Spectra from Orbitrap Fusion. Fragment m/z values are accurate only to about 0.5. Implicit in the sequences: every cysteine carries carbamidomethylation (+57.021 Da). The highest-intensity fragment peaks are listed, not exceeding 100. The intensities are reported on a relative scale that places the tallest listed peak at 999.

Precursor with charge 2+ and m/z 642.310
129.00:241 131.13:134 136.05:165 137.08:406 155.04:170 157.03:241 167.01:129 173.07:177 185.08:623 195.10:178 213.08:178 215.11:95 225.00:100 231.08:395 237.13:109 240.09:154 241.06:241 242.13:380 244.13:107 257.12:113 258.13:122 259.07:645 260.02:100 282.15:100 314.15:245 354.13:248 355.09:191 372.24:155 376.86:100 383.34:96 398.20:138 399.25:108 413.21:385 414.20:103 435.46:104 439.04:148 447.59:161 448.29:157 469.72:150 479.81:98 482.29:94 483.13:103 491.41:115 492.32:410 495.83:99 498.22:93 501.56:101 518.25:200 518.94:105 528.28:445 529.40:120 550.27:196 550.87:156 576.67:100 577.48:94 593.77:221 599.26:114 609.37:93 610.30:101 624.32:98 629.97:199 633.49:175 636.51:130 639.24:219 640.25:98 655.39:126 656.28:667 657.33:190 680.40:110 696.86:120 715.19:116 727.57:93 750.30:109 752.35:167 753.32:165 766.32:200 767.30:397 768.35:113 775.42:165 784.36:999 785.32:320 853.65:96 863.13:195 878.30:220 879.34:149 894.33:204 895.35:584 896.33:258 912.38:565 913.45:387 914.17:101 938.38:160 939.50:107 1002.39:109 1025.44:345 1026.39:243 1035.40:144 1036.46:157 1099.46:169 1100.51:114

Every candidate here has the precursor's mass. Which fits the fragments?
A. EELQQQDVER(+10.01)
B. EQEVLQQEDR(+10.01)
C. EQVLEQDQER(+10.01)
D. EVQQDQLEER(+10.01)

Choose A, EELQQQDVER(+10.01).

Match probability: 99%
Identified fragments: 784.36 = y6; 656.28 = y5; 259.07 = b2; 185.08 = y1; 895.35 = y7-NH3; 912.38 = y7; 528.28 = y4; 767.30 = y6-NH3; 231.08 = a2; 913.45 = y7 isotope; 413.21 = y3; 1025.44 = y8; 785.32 = y6 isotope; 896.33 = y7-NH3 isotope; 354.13 = b3-H2O; 314.15 = y2; 1026.39 = y8 isotope; 241.06 = b2-H2O; 639.24 = y5-NH3; 766.32 = y6-H2O; 657.33 = y5 isotope; 633.49 = prec-H2O++; 1099.46 = b9; 372.24 = b3; 529.40 = y4 isotope; 1100.51 = b9 isotope; 768.35 = y6-NH3 isotope; 483.13 = b4-NH3; 414.20 = y3 isotope; 610.30 = b5-H2O; 640.25 = y5-NH3 isotope; 482.29 = b4-H2O